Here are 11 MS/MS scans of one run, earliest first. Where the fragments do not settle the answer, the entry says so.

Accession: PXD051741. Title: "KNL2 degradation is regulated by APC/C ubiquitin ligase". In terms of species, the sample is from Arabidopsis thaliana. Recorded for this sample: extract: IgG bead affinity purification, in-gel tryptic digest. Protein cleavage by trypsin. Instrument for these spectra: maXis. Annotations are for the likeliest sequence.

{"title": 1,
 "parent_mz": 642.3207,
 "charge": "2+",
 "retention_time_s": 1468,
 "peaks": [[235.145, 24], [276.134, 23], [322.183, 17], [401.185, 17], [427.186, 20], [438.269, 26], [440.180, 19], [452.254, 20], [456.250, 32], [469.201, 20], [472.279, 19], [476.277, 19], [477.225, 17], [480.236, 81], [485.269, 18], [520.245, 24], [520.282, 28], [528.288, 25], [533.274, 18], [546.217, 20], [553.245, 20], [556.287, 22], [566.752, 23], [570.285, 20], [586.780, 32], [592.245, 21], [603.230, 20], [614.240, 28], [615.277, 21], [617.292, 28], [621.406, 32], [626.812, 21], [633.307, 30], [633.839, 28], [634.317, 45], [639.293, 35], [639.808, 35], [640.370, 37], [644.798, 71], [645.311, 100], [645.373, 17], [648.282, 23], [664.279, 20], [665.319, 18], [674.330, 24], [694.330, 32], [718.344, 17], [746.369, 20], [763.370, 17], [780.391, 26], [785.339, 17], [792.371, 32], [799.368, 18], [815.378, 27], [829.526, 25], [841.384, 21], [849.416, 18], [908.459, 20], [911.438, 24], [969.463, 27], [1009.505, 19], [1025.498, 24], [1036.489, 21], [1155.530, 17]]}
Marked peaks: -
Match: none found

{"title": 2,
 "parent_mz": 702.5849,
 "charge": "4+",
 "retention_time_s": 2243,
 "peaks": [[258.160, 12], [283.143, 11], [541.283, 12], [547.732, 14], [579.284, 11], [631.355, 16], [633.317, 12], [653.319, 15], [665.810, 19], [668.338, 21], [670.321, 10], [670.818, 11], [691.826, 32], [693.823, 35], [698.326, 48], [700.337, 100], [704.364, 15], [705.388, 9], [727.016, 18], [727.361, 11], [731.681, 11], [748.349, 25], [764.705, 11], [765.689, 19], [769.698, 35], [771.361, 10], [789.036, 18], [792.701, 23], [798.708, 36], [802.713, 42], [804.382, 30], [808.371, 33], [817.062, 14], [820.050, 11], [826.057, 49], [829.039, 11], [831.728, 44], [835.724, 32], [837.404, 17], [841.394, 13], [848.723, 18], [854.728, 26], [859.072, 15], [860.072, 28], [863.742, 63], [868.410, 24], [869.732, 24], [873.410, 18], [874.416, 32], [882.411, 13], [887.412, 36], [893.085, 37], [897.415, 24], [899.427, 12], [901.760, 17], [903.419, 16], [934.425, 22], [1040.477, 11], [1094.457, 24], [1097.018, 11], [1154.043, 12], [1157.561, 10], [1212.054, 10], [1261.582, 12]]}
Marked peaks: -
Match: unknown

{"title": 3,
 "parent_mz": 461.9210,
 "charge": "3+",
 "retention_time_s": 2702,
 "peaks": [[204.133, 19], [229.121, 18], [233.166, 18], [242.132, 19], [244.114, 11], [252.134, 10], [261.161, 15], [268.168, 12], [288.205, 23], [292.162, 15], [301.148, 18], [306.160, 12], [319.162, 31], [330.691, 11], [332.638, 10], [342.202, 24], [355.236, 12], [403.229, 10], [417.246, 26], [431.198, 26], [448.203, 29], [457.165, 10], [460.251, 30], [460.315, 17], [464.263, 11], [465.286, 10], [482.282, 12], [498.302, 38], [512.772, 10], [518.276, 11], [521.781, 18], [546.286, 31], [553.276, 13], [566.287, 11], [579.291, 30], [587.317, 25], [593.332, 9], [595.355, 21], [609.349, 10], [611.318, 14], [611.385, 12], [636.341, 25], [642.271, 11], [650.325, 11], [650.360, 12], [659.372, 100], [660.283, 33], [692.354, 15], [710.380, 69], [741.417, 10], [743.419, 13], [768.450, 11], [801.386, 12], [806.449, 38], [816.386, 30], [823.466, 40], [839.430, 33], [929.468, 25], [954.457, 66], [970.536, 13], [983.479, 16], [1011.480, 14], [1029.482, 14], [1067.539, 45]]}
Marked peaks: -
Match: no reliable match

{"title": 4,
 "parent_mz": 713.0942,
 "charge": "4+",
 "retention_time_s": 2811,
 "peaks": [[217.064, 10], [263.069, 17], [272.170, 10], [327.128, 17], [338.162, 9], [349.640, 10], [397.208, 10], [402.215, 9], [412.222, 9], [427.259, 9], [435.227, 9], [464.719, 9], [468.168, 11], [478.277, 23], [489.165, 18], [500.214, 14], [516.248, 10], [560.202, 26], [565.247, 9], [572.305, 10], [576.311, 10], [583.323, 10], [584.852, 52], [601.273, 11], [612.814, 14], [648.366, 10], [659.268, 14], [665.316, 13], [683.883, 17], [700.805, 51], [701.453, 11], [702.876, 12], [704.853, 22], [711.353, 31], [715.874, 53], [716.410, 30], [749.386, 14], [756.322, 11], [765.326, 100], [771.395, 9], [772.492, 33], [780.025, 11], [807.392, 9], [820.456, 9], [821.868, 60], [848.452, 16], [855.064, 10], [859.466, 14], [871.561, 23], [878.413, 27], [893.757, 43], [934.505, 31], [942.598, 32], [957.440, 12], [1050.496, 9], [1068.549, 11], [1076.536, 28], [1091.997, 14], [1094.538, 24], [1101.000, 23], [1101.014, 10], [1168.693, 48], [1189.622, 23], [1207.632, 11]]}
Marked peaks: -
Match: unassigned

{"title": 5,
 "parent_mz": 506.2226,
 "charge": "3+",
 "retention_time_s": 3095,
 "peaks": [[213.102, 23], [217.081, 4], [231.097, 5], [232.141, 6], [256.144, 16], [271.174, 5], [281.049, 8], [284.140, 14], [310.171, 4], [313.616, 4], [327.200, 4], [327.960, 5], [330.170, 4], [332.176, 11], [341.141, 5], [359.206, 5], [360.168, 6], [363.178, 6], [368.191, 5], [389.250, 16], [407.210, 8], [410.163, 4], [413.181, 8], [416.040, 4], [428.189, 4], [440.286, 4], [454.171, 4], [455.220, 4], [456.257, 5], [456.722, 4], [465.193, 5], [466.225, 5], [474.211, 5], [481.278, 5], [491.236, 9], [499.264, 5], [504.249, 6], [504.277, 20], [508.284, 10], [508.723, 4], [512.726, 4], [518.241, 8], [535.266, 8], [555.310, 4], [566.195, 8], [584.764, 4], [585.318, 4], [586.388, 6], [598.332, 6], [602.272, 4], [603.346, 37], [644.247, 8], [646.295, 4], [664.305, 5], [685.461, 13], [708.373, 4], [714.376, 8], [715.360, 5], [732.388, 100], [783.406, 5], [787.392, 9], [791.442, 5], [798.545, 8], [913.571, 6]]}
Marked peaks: -
Match: unassigned

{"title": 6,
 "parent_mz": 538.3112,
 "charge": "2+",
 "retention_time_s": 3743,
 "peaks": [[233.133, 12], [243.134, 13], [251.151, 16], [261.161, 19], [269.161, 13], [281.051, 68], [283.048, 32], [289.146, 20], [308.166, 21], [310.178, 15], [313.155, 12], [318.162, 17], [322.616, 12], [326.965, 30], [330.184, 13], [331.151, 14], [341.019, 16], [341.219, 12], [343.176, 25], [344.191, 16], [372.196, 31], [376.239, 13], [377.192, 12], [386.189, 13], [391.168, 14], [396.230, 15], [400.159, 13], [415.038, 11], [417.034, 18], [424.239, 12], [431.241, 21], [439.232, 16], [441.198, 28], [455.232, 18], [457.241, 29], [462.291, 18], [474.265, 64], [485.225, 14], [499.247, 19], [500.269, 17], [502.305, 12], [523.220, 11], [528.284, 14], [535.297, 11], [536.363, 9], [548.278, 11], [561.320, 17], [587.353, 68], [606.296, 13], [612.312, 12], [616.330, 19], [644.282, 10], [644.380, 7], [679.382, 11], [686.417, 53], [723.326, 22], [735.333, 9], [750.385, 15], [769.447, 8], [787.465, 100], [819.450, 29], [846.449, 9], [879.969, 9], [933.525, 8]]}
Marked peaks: -
Match: no confident match

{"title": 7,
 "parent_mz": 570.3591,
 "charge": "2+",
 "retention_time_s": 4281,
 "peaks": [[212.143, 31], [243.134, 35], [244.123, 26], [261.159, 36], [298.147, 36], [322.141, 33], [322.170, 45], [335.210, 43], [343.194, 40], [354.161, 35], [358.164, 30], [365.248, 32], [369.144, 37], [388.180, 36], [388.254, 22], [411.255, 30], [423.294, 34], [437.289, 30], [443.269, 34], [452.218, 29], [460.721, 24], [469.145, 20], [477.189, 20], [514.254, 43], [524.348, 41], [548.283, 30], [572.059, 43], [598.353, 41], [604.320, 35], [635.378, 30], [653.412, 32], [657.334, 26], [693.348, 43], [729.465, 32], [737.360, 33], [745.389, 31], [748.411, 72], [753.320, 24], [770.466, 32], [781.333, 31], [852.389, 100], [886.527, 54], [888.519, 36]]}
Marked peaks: -
Match: not identified

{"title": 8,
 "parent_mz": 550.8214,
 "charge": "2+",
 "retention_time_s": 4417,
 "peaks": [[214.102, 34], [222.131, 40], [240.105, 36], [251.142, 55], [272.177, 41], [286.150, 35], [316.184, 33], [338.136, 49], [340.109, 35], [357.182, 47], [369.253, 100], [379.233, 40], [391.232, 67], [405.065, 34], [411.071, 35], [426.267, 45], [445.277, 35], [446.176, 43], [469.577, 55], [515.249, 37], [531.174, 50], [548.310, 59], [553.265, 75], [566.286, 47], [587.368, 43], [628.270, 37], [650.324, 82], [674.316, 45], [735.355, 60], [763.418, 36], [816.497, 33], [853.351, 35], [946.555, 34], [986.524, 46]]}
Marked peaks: -
Match: unidentified

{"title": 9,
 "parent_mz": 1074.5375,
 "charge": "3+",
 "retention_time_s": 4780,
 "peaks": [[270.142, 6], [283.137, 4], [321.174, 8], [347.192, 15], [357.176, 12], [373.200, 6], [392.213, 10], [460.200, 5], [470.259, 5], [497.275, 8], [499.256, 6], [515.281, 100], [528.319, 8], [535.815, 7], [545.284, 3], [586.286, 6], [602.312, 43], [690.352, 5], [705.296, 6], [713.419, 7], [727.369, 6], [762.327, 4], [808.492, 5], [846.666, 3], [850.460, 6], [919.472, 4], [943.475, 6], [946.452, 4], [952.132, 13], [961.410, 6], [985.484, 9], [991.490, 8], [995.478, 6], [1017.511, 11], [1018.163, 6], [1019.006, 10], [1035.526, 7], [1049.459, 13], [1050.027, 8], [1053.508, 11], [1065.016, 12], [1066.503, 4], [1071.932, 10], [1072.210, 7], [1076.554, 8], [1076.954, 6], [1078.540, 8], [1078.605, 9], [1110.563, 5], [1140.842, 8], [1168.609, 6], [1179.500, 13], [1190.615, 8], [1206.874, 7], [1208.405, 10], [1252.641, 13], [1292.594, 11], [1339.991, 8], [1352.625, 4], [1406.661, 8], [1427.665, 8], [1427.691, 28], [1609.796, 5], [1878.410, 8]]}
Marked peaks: -
Match: no reliable match

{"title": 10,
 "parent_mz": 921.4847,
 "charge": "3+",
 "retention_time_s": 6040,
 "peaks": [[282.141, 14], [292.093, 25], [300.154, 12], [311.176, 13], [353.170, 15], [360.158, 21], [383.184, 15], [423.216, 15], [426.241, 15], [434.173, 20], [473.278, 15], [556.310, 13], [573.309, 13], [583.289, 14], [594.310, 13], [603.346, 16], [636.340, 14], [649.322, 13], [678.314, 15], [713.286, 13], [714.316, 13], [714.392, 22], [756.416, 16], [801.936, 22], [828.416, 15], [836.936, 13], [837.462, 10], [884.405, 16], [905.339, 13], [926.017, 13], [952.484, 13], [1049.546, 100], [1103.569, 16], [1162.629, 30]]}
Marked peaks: 282.141: b3-H2O+, 300.154: b3+, 573.309: y10-NH3++, 801.936: y14-H2O++, 837.462: y7+, 952.484: y8+, 1049.546: y9+, 1162.629: y10+
Match: DAIQTALQTTVMDVLLPDPLTFGFR 0.60; or other 0.40

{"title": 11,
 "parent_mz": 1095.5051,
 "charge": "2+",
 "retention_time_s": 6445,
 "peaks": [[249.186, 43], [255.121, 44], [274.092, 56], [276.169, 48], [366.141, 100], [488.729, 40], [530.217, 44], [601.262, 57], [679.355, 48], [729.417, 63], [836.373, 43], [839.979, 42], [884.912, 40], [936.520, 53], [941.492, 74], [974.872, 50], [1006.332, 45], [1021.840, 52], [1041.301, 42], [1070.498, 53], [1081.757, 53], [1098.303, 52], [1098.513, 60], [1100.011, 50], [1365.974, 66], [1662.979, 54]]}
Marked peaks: -
Match: not identified